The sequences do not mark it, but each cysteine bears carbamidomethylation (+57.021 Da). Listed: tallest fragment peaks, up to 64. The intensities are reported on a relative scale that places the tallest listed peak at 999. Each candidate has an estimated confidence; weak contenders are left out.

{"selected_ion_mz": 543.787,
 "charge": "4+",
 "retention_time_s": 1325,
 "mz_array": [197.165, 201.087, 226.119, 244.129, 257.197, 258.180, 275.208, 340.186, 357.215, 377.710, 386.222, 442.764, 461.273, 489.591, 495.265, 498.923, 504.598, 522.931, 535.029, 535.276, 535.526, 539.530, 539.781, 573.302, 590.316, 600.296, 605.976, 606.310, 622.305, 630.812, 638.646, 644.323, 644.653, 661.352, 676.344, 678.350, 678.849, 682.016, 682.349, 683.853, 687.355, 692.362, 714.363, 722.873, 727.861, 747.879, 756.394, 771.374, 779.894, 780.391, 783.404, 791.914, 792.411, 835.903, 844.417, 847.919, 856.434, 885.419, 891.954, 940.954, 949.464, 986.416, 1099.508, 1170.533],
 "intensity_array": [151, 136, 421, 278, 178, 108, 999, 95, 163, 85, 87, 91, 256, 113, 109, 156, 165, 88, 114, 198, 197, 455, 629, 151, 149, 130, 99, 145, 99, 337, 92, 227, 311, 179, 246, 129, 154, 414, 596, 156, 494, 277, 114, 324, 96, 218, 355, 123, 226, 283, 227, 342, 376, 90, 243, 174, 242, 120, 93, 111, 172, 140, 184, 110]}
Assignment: KLDKENAIDRAEQAEADKK (prob. 0.50) or KLDKENALDRAEQAEADKK (prob. 0.50)
Precursor neutral mass: 2171.119 Da
Peak labels (top candidate):
m/z 275.208: y2
m/z 539.781: p-NH3++++ isotope
m/z 682.349: y18+++ isotope
m/z 687.355: y12++
m/z 539.530: p-NH3++++
m/z 682.016: y18+++
m/z 792.411: b14++ isotope
m/z 756.394: b13++
m/z 791.914: b14++
m/z 630.812: y11++
m/z 722.873: y13++
m/z 644.653: y17+++ isotope
m/z 780.391: y14++ isotope
m/z 244.129: int. DK
m/z 692.362: b12++
m/z 461.273: y4
m/z 844.417: y15++
m/z 856.434: b15++
m/z 644.323: y17+++
m/z 783.404: b14-NH3++
m/z 779.894: y14++
m/z 747.879: b13-NH3++
m/z 661.352: y6
m/z 257.197: y2-H2O
m/z 847.919: b15-NH3++
m/z 949.464: b17++
m/z 504.598: b13+++
m/z 357.215: b3
m/z 683.853: b12-NH3++
m/z 678.849: y12-H2O++ isotope
m/z 573.302: y10++
m/z 590.316: y5
m/z 606.310: y16+++ isotope
m/z 201.087: int. AE
m/z 678.350: y12-H2O++
m/z 771.374: y14-NH3++
m/z 714.363: y13-NH3++
m/z 940.954: b17-NH3++
m/z 258.180: y2-NH3
m/z 622.305: y11-NH3++
m/z 605.976: y16+++
m/z 340.186: b3-NH3
m/z 891.954: b16++
m/z 835.903: y15-NH3++

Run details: Sample source (organism): Homo sapiens. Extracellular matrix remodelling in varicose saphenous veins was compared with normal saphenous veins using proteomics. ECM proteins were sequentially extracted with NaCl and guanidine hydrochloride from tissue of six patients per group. Conditions of this sample: material: saphenous vein tissue; clinical group: normal saphenous vein; extract: 4 M guanidine hydrochloride extract. Method used for fragmentation: HCD.